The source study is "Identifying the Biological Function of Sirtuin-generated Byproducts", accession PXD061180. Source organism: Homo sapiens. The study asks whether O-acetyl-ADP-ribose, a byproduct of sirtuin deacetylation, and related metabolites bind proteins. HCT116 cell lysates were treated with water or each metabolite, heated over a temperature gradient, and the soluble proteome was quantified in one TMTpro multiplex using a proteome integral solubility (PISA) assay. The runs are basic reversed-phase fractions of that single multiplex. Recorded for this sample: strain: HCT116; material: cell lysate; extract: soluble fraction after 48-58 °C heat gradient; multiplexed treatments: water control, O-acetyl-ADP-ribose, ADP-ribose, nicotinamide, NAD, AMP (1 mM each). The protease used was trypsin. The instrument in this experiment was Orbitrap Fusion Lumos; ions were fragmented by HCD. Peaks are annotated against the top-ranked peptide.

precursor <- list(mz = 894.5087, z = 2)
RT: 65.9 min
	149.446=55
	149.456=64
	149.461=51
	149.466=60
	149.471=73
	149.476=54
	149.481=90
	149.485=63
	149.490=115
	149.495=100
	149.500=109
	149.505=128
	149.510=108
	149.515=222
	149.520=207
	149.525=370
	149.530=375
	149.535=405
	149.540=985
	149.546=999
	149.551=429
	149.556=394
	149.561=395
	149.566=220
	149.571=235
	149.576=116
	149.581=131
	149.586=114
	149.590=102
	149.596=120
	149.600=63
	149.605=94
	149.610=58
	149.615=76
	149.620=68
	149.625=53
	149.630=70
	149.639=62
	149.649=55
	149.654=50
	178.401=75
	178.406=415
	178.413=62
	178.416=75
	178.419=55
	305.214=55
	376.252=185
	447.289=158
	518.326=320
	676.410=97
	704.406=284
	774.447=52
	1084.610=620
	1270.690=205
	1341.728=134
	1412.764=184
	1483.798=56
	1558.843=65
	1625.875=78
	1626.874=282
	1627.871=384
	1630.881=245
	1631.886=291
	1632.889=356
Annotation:
774.447: y8
1084.610: y11 +PNV
1270.690: y12 +W
1341.728: y13 +A
1412.764: y14 +A
376.252: b1 +[TMTpro]-A
447.289: b2 +A
518.326: b3 +A
704.406: b4 +W
676.410: a4
305.214: tag ion
Possible identities:
1. [TMTpro]-AAAWPNVAAVSITGR - moderate
Precursor neutral mass: 1787.003 Da